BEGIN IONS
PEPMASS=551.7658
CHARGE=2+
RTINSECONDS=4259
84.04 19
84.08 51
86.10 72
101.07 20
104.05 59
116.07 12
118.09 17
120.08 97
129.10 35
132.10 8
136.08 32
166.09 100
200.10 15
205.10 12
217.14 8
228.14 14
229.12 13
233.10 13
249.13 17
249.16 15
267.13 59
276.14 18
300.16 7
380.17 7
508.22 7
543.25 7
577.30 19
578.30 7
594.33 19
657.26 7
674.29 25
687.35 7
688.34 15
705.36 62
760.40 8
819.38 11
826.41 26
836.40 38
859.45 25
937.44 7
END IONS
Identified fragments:
imm. K-NH3: 84.08
imm. Q: 101.07
imm. M: 104.05
imm. F: 120.08
y1+: 166.09
int MT-CO: 205.10
int MT: 233.10
y2-H2O+: 249.13
y2+: 267.13
int FQ: 276.14
y3-H2O+: 380.17
y4-H2O+: 508.22
b5+: 577.30
b6-H2O+: 687.35
b6-NH3+: 688.34
b6+: 705.36
b7-NH3+: 819.38
b7+: 836.40
b8+: 937.44
Top candidate: KTAEFQMTF
Posterior probability: 0.99
Precursor mass error: +0.5 ppm
Matched intensity: 61%
Observed mass: 1101.517 Da
Order not fixed by the main ion series: K1-F5

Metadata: The sample was prepared from Homo sapiens. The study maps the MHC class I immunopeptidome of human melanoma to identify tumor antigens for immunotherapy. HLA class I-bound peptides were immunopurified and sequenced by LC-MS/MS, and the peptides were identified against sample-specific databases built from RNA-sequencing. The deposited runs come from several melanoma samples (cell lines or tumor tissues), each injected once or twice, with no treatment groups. Sample conditions: extract: MHC class I immunoprecipitated peptides. Note that the peptides were measured with no protease digestion. The instrument was orbitrap.